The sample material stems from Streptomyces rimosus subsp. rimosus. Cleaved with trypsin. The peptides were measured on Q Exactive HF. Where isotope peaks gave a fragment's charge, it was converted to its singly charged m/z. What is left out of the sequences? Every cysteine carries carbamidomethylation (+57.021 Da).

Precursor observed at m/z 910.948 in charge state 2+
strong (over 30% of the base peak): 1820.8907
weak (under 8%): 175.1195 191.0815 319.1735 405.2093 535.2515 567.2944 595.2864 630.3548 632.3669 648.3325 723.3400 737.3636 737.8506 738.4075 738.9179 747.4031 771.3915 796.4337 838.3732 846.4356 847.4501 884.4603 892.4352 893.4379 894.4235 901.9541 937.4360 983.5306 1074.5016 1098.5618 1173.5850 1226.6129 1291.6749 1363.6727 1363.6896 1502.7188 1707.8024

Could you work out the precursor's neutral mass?
1819.881 Da, found by subtracting 1.00728 from the m/z and multiplying the difference by 2.

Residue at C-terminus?
R = arginine.

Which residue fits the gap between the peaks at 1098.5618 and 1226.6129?
The step is 128.0511; glutamine (Q) has residue mass 128.0586 and matches it.

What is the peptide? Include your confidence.
LSEQHQDVHVLTDGSR - 99%

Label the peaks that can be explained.
y1: 175.1195
y3: 319.1735
y5: 535.2515
a5: 567.2944
b5: 595.2864
y6: 648.3325
b6: 723.3400
y13-H2O(2+): 737.3636
y13-NH3(2+): 737.8506
y7: 747.4031
b7: 838.3732
y8: 884.4603
precursor-H2O(2+): 901.9541
b8: 937.4360
y9: 983.5306
b9: 1074.5016
y10: 1098.5618
y11: 1226.6129
y12: 1363.6727
b13: 1502.7188
y15: 1707.8024
precursor: 1820.8907

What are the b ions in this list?
b5, b6, b7, b8, b9 and b13.

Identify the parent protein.
ATPase family associated with various cellular activities (AAA) (SRIMR7_11830, A0ABY3YYG4), residues 206 to 221.